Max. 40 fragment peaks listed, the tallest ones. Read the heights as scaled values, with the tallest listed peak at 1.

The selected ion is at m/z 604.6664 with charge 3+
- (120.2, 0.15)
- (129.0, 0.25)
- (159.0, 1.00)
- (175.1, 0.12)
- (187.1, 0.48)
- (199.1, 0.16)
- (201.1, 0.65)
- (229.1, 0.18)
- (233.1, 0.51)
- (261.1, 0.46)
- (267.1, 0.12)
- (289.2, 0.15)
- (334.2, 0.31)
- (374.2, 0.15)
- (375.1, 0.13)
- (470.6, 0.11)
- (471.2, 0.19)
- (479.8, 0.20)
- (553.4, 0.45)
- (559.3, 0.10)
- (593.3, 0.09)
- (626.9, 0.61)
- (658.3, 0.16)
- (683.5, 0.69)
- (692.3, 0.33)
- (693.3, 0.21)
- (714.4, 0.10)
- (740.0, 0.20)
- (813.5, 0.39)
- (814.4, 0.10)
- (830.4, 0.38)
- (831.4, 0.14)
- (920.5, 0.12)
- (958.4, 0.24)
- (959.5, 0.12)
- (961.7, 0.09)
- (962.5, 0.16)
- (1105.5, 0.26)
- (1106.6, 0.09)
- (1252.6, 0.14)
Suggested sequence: SVFIIFFQGDQLKNR
Certainty: secure
Theoretical neutral mass: 1810.9730 Da; Precursor error: +2.4 ppm; Share of listed intensity explained: 62%; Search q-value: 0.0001; Protein: V-type proton ATPase 116 kDa subunit a 1 (Atp6v0a1, Q9Z1G4); Position in protein: 225-239; Species: Mus musculus
Peak annotations:
| m/z | ion |
|---|---|
| 175.1 | y1 |
| 289.2 | y2 |
| 658.3 | y5 |
| 830.4 | y7 |
| 958.4 | y8 |
| 479.8 | y8(2+) |
| 1105.5 | y9 |
| 553.4 | y9(2+) |
| 1252.6 | y10 |
| 626.9 | y10(2+) |
| 683.5 | y11(2+) |
| 740.0 | y12(2+) |
| 813.5 | y13(2+) |
| 187.1 | b2 |
| 334.2 | b3 |
| 159.0 | a2 |
| 471.2 | y8-NH3(2+) or y8-H2O(2+) |
| 120.2 | imm(F) |
| 831.4 | y7 M+1 |
| 959.5 | y8 M+1 |
| 1106.6 | y9 M+1 |

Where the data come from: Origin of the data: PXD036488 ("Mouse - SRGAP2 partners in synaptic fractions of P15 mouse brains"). organism=Mus musculus. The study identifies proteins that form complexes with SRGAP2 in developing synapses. The sample: strain: Swiss; material: brain synaptic membrane fraction; time: postnatal day 15; extract: co-immunoprecipitation, on-bead tryptic digest. The enzyme used for digestion was trypsin. The fragmentation method was HCD, and the measurements were made on Orbitrap Fusion. Fragment masses are of low resolution, good to about 0.5 m/z.